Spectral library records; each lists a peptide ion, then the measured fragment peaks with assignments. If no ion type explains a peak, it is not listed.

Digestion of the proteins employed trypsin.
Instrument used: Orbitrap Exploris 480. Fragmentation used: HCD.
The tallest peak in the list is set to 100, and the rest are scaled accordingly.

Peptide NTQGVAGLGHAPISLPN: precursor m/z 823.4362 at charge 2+
101.071 : 7.2 imm(Q); 110.072 : 3.5 imm(H); 133.061 : 3.8 y1; 186.088 : 3.1 internal QG; 213.087 : 7.1 y2-NH3; 216.099 : 3.6 b2;
230.114 : 100.0 y2; 299.172 : 3.7 internal AGLG; 343.201 : 3.7 y3; 344.155 : 2.7 b3; 401.179 : 4.7 b4; 640.365 : 2.8 y6;
643.335 : 2.9 b14-H2O++; 935.471 : 3.8 b10; 1006.510 : 12.8 b11; 1075.589 : 4.5 y11; 1146.631 : 6.5 y12; 1216.641 : 5.2 b13;
1285.675 : 5.2 b14-H2O; 1286.661 : 2.8 b14-NH3; 1302.720 : 4.1 y14; 1303.683 : 6.4 b14; 1388.763 : 4.6 a15; 1398.755 : 10.5 b15-H2O;
1416.762 : 21.7 b15
Chance of being right: 99%

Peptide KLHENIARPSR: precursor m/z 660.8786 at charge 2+
102.055 : 29.5 imm(E); 110.071 : 11.0 imm(H); 157.108 : 7.0 y1-H2O; 175.119 : 19.5 y1; 359.204 : 12.5 y3; 508.285 : 6.0 b4;
531.776 : 14.9 y9-NH3++; 540.290 : 22.9 y9++; 596.830 : 9.9 y10++; 651.873 : 22.7 precursor-H2O++; 652.370 : 100.0 precursor-NH3++; 813.468 : 7.8 y7;
962.552 : 9.6 b8
Chance of being right: 99%